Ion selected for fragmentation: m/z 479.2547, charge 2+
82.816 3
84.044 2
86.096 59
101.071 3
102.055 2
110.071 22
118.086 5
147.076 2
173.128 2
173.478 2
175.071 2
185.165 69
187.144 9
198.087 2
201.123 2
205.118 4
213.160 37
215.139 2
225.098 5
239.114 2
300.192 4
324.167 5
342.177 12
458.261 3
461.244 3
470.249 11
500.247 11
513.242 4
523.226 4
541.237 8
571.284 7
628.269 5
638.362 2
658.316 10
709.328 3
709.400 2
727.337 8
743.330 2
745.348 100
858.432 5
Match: VISSAGTHSV
ID confidence: 0.99
Mods: none
Precursor mass error: +2.2 ppm
Matched intensity: 87%
Cleavages seen: 8 of 9
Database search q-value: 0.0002
Protein match: Zinc finger protein 143 (ZNF143, P52747)
Observed mass: 956.495 Da
Fragment ions: immonium L/I at 86.096; immonium H at 110.071; y1 at 118.086; SS-CO internal at 147.076; IS-CO internal at 173.128; SS internal at 175.071; a2 at 185.165; IS internal at 201.123; y2 at 205.118; b2 at 213.160; HS internal at 225.098; TH internal at 239.114; b3 at 300.192; y3-H2O at 324.167; y3 at 342.177; b5 at 458.261; prec-H2O 2+ at 470.249; y5 at 500.247; y6 at 571.284; y7 at 658.316; y8-H2O at 727.337; y8 at 745.348; y9 at 858.432

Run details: Sample organism: Homo sapiens. Experimental condition: run type: fraction series; strain: SK-N-MC expressing HLA-A*02:01; material: cells; health: Ewing sarcoma; treatment: interferon gamma; dose: 100 IU/mL; time: 24 h; extract: HLA class I peptides (bb7.2 immunoprecipitation); fraction: 9. Protease digestion: not performed. Fragmentation by HCD; spectra measured on Orbitrap Fusion.